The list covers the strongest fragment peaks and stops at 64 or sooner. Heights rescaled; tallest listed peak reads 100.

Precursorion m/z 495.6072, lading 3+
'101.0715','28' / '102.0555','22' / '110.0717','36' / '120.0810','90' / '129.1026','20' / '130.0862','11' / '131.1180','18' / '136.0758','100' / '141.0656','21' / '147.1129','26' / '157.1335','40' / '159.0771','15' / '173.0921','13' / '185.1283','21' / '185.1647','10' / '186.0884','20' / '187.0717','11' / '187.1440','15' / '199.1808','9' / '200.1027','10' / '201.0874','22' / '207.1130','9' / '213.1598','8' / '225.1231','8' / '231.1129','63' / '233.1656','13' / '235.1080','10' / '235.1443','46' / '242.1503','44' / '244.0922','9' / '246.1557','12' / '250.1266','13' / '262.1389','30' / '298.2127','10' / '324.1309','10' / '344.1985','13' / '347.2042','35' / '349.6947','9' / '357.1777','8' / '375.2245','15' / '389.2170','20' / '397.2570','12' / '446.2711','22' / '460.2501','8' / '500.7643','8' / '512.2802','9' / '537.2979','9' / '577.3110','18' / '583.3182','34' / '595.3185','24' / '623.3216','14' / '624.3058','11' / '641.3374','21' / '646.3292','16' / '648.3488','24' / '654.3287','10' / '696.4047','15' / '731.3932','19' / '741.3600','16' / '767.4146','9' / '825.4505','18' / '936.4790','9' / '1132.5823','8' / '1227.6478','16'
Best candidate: QIRNEINEILDK [confident]
Modified residues: none
Calculated mass: 1483.7995 Da
Precursor error: +0.2 ppm
Share of listed intensity explained: 21%
Protein: Uncharacterized HTH-type transcriptional regulator YpoP (ypoP, P54182)
Residues: 21-32
Protein's organism: Bacillus subtilis
Observed mass: 1483.800 Da
Residues the ladder does not order: Q1-I2, R3-E5, N7-I9
Marked peaks: 101.0715 [a1]; 102.0555 [E immonium]; 129.1026 [y1-H2O]; 130.0862 [y1-NH3]; 147.1129 [y1]; 225.1231 [b2-NH3]; 242.1503 [b2]; 262.1389 [y2]; 375.2245 [y3]; 623.3216 [b5-H2O]; 624.3058 [b5-NH3]; 641.3374 [b5]; 731.3932 [y6]

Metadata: The specimen is from Bacillus subtilis subsp. subtilis str. 168. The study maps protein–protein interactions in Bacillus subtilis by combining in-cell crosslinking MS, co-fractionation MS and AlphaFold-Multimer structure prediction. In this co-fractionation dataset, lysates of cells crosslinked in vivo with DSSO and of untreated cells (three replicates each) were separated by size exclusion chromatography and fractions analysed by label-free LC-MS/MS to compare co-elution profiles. Recorded for this sample: strain: 168. Cleavage enzyme: trypsin. The peptides were measured on Q Exactive.